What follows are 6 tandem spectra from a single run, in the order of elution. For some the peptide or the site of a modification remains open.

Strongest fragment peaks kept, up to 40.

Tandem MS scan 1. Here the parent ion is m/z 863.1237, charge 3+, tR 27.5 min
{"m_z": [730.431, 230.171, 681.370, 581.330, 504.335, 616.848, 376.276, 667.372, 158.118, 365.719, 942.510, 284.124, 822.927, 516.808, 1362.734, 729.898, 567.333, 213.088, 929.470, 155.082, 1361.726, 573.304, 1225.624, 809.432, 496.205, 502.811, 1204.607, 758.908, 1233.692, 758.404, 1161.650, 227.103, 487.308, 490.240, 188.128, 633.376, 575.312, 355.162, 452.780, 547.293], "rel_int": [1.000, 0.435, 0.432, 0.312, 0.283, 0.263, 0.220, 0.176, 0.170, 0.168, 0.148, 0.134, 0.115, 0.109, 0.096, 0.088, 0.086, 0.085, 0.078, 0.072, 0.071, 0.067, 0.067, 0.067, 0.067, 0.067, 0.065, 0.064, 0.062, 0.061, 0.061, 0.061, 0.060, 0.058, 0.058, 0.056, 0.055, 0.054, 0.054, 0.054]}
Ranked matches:
* (tmt)-STEK(tmt)QEAEPGEPDPEQK(tmt) as its M+1 isotope, very high
Molecular formula: C102[13C]12H183N24[15N]3O40
Bonds covered: 13 of 16
Precursor neutral mass: 2586.349 Da (M+1 peak)
Peak labels: internal PG 155.082, internal PD 213.088, internal EP 227.103, intact tag 230.171, internal EPG 284.124, internal PEQ 355.162, y4++ 365.719, y1+ 376.276, b4++ 452.780, y2-NH3+ 487.308, internal PGEPD 496.205, y2+ 504.335, b5++ 516.808, b3+ 547.293, b6++ 581.330, b7++ 616.848, y3+ 633.376, b8++ 681.370, b9++ 729.898, y4+ 730.431, b10++ 758.404, b10++ 13C 758.908, b11++ 822.927, y6+ 942.510, b6+ 1161.650, y9+ 1225.624, b8+ 1361.726, b8+ 13C 1362.734

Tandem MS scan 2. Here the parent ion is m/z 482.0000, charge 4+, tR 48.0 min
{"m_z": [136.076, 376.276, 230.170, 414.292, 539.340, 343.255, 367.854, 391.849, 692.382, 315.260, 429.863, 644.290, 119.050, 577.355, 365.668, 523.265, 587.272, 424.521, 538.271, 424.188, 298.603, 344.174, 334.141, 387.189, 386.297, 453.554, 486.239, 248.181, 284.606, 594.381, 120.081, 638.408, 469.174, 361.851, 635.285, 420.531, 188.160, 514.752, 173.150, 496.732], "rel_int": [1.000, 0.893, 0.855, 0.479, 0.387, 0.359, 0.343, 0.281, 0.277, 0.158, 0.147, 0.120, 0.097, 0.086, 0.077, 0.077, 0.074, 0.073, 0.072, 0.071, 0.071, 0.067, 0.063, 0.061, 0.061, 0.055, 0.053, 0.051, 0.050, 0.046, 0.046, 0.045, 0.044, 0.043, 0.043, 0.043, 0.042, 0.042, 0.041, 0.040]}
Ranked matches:
* (tmt)-IAYDLQSDNVYK(tmt) plus a calcium ion in place of two protons (+37.947 Da), site not determined, high
Precursor neutral mass: 1923.971 Da
Peak labels: Y immonium 136.076, intact tag 230.170, a1+ 315.260, b1+ 343.255, y1+ 376.276, a2+ 386.297, b2+ 414.292, y6++ 496.732, y2+ 539.340, b3+ 577.355, y3+ 638.408, b4+ 692.382

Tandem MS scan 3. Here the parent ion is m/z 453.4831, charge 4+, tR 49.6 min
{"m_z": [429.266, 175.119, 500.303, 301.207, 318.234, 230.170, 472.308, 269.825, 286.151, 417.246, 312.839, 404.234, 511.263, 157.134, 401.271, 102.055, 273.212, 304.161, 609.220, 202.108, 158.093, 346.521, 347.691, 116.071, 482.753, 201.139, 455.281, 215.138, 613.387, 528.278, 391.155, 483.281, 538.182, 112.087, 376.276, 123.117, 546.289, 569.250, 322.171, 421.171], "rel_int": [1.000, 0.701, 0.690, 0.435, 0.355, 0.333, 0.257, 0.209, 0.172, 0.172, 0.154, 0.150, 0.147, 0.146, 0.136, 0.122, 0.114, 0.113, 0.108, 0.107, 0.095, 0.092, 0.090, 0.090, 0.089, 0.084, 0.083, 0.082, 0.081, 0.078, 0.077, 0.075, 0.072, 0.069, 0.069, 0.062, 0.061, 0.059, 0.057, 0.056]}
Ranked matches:
* (tmt)-AQALAIETEAELER with a calcium ion in place of two protons (+37.947 Da) (unlocalised), high
Precursor neutral mass: 1809.903 Da
Peak labels: E immonium 102.055, R-NH3 immonium 112.087, y1-NH3+ 158.093, y1+ 175.119, intact tag 230.170, a1+ 273.212, y2-H2O+ 286.151, b1+ 301.207, y2+ 304.161, a2+ 401.271, y3+ 417.246, b2+ 429.266, a3+ 472.308, b3-NH3+ 483.281, b3+ 500.303, y4-H2O+ 528.278, y4+ 546.289, b4+ 613.387

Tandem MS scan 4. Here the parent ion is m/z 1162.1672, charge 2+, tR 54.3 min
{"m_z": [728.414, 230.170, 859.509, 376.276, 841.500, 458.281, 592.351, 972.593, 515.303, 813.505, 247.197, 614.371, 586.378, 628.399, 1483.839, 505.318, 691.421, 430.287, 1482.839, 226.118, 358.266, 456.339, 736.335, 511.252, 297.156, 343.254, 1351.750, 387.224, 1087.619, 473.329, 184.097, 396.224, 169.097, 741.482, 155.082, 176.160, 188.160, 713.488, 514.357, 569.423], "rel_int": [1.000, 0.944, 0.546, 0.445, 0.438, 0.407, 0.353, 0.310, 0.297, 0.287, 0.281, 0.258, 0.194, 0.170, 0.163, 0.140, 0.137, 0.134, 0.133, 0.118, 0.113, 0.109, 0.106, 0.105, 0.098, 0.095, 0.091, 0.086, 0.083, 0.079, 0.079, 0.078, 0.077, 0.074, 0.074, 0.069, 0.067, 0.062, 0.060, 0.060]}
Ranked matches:
* (tmt)-K(succ)GVNLPGAAVDLPAVSEK(tmt), high
Molecular formula: C98[13C]8H177N23[15N]2O32
Bonds covered: 12 of 17
Precursor neutral mass: 2322.320 Da
Peak labels: internal PG 155.082, internal PA 169.097, internal PGA 226.118, intact tag 230.170, internal PGAA 297.156, y1-H2O+ 358.266, y1+ 376.276, internal PGAAV 396.224, a1+ 430.287, b1+ 458.281, y2+ 505.318, internal PGAAVD 511.252, b2+ 515.303, a3+ 586.378, y3+ 592.351, b3+ 614.371, y4+ 691.421, b4+ 728.414, a5+ 813.505, b5+ 841.500, y6+ 859.509, y7+ 972.593, y8+ 1087.619, b11+ 1351.750, y13+ 1482.839, y13+ 13C 1483.839

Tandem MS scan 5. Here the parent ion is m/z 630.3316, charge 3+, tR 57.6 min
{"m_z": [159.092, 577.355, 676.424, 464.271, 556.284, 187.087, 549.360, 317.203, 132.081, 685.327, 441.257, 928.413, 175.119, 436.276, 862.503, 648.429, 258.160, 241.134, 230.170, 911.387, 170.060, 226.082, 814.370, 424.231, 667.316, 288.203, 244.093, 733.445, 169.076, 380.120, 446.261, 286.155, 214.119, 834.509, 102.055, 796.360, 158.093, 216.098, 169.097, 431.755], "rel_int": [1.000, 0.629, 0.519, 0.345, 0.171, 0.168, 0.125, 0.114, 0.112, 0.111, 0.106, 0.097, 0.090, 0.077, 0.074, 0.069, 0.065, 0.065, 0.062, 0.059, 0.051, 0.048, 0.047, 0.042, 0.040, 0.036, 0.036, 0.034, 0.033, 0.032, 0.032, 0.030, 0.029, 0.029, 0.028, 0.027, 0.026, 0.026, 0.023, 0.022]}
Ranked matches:
* (tmt)-SFLVWVNEEDH(ox)LR, high
Molecular formula: C83[13C]4H130N21[15N]O25
Bonds covered: 12 of 12
Precursor neutral mass: 1887.973 Da
Peak labels: E immonium 102.055, y1-NH3+ 158.093, W immonium 159.092, y1+ 175.119, internal VN 214.119, internal NE-CO 216.098, internal NE-H2O 226.082, intact tag 230.170, internal NE 244.093, internal VW-CO 258.160, internal VW 286.155, y2+ 288.203, b1+ 317.203, y3-NH3+ 424.231, a2+ 436.276, y3+ 441.257, b2-H2O+ 446.261, b2+ 464.271, a3+ 549.360, y4+ 556.284, b3+ 577.355, a4+ 648.429, y5-H2O+ 667.316, b4+ 676.424, y5+ 685.327, y6-H2O+ 796.360, y6+ 814.370, a5+ 834.509, b5+ 862.503, y7-NH3+ 911.387, y7+ 928.413

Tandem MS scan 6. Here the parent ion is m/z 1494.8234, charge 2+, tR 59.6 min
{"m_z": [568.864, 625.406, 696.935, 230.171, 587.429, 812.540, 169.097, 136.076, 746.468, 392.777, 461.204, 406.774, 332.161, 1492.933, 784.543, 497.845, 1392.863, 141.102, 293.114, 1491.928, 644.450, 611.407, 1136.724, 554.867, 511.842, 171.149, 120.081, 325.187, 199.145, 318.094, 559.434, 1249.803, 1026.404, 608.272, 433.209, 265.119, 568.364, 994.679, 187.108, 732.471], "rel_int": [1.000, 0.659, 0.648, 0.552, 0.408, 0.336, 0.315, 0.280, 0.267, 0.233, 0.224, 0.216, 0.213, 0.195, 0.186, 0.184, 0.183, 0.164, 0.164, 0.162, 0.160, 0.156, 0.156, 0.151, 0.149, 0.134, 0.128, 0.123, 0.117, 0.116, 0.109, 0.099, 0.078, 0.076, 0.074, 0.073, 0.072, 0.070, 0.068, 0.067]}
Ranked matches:
* (tmt)-K(tmt)GPAPLNLE(me)VPAYEFTSDDVVVVG, low
Precursor neutral mass: 2987.632 Da
Peak labels: F immonium 120.081, Y immonium 136.076, intact tag 230.171, internal SDD 318.094, internal PLN 325.187, internal PAY 332.161, internal PAYE 461.204, a1+ 559.434, b1+ 587.429, internal PAYEF 608.272, b2+ 644.450, a4+ 784.543, b4+ 812.540, b7+ 1136.724, b8+ 1249.803, b9+ 1392.863, b10+ 1491.928, b10+ 13C 1492.933

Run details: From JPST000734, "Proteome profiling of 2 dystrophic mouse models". Sample species: Mus musculus. Experimental condition: strain: C57BL/6 background; material: tibialis anterior muscle; health: mixed: healthy and Duchenne muscular dystrophy models; time: 16 weeks of age; multiplexed genotypes: wild type, mdx, mdx52 (3 mice each); fraction: IEF fraction 29. The peptides come from proteins digested with trypsin. Peptides were fragmented with HCD and the spectra were recorded on Q Exactive.